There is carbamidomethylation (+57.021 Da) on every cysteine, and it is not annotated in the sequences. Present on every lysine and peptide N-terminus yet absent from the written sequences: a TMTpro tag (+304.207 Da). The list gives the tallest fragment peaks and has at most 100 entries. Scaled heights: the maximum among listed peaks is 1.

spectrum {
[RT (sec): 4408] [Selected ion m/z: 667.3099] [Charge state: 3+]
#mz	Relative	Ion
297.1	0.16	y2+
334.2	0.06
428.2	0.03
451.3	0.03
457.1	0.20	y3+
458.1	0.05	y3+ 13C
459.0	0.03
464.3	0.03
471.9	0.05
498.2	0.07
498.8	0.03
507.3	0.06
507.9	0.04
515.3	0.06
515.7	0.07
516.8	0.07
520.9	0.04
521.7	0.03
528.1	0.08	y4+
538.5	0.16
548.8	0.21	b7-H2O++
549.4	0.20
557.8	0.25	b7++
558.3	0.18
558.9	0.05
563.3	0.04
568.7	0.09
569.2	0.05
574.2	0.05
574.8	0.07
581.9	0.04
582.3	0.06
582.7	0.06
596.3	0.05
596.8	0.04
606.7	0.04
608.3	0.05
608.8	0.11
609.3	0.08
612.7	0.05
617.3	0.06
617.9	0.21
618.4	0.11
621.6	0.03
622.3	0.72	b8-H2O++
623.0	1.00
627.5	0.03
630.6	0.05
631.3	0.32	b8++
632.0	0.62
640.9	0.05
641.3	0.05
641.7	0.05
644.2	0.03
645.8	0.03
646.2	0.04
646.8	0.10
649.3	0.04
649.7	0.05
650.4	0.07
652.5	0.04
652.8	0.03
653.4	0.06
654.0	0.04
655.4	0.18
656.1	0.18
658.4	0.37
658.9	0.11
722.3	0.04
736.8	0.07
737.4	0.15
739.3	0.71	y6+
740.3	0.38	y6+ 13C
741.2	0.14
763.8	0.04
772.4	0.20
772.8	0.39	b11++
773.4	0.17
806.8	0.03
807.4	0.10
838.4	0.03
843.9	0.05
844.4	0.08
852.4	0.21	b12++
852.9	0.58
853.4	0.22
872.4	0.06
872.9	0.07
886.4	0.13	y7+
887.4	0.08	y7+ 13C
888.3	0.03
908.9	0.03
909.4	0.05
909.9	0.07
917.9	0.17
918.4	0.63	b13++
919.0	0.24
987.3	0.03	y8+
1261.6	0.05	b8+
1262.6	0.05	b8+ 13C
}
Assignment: HVQWSATFPNACMM(+15.99), probability 0.95
Mods: oxidation on M14; Chemical formula: C81[13C]7H131N21[15N]2O24S3; Taxon: Streptomyces formicae; Neutral mass: 1998.908 Da

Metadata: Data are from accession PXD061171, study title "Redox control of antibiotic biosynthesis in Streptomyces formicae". Sample origin: Streptomyces formicae. The sample: material: whole-cell biomass; medium: SFM agar; time: 5 days growth. The protease here was trypsin. Note that the data were acquired on Orbitrap Eclipse with CID fragmentation. The fragment scans are low resolution (about ±0.5 m/z).